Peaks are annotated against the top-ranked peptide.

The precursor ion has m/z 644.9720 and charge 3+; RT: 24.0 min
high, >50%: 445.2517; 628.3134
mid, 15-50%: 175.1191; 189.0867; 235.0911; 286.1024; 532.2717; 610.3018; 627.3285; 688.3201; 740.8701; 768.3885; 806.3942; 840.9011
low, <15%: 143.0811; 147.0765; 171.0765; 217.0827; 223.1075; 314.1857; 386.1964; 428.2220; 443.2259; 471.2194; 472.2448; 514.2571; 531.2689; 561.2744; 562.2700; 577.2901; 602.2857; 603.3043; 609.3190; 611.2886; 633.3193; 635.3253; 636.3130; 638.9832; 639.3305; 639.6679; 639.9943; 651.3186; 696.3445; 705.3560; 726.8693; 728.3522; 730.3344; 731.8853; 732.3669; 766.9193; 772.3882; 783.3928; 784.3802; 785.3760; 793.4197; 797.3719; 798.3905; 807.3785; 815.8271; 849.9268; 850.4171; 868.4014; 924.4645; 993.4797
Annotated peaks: b15 2+ = 740.8701; b6 = 688.3201; y2 = 235.0911; b16 2+ = 806.3942; b17-H2O 2+ = 840.9011; b15-NH3 2+ = 732.3669; b14-H2O 2+ = 696.3445; y2-H2O = 217.0827; b7 = 785.3760; b14 2+ = 705.3560; b4 = 472.2448; b12 2+ = 633.3193
Match: KLDDTDPVPRGAGSAMSTD
Confidence: good
Mods: none
Elemental formula: C78H129N23O32S
Precursor error: +2.4 ppm
Explained intensity: 20%
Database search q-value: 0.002
Protein match: Synaptosomal-associated protein 29 (SNAP29, O95721)
Species: Homo sapiens

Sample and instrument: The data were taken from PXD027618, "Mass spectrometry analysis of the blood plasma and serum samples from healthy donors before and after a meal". Sample organism: Homo sapiens. Experimental condition: material: blood serum; clinical group: healthy; extract: endogenous peptides (below 10 kDa ultrafiltrate, C18 desalted). No protease digestion was performed before the peptides were measured. Acquired on Q Exactive HF.